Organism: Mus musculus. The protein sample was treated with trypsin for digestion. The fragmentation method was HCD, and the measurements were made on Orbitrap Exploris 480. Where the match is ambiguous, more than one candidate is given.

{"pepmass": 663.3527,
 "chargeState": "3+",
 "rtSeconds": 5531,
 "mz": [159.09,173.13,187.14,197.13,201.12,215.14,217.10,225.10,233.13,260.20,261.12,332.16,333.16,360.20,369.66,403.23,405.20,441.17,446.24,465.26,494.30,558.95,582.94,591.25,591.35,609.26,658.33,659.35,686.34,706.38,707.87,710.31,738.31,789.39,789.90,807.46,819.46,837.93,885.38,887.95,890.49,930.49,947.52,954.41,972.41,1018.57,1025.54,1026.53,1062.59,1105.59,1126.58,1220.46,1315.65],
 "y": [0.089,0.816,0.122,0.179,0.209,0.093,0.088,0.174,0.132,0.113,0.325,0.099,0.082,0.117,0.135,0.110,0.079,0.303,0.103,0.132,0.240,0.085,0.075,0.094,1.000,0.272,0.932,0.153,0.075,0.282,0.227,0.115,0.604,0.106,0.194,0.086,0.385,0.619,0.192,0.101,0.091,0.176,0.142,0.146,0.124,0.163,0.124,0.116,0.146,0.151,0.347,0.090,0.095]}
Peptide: LTVPYVPQVTDEDRLSR, highly likely
Chemical formula: C87H142N24O29
Precursor mass error: -0.6 ppm
Share of listed intensity explained: 24%
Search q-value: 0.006
From protein: Protein EFR3 homolog A (Efr3a, Q8BG67)
Organism: Mus musculus
Stretches of unproven order: L1-T2, P7-R17
Peak assignments:
187.14	a2
197.13	b2-H2O
215.14	b2
558.95	y14+++
658.33	y11++
707.87	y12++
789.39	y13++
789.90	y13++ isotope
837.93	y14++
1315.65	y11
Another precursor seems to contribute: SHSEPAEFSAQLDPSFIK (3+), giving b2 225.10, b4 441.17, y4 494.30, b6 609.26, y6 706.38, b7 738.31, y7 819.46, b8 885.38, y8 947.52, b9 972.41, y10 1105.59